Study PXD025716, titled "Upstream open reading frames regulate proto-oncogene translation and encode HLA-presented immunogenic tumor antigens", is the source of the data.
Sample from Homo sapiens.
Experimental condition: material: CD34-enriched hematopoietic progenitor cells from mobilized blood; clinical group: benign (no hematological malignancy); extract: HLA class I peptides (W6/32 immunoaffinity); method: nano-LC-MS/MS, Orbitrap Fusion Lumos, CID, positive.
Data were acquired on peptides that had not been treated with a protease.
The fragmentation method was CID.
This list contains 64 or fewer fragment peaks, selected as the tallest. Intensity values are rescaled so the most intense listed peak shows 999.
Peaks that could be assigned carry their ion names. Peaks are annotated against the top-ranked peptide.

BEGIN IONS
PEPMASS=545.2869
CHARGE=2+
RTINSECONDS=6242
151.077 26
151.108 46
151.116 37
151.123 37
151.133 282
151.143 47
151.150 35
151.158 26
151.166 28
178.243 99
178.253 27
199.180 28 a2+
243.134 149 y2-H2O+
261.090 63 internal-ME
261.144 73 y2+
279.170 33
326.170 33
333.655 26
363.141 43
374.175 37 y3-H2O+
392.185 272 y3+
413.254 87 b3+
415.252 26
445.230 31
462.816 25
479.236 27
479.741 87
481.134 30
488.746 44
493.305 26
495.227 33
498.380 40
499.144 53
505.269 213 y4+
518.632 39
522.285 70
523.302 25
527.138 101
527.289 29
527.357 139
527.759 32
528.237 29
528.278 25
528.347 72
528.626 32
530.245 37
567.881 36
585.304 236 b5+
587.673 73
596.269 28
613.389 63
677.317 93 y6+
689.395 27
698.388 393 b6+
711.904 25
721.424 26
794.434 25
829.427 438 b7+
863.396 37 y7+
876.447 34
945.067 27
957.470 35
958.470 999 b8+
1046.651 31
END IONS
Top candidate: LLWGDIMEL
Confidence: 0.99
Formula: C51H80N10O14S; Calculated mass: 1088.5576 Da; Precursor mass error: +1.5 ppm; Matched intensity: 58%; From protein: ATP-dependent RNA helicase DDX50 (DDX50, Q9BQ39); Position in protein: 5-13; Measured neutral mass: 1088.559 Da; Stretches of unproven order: G4-D5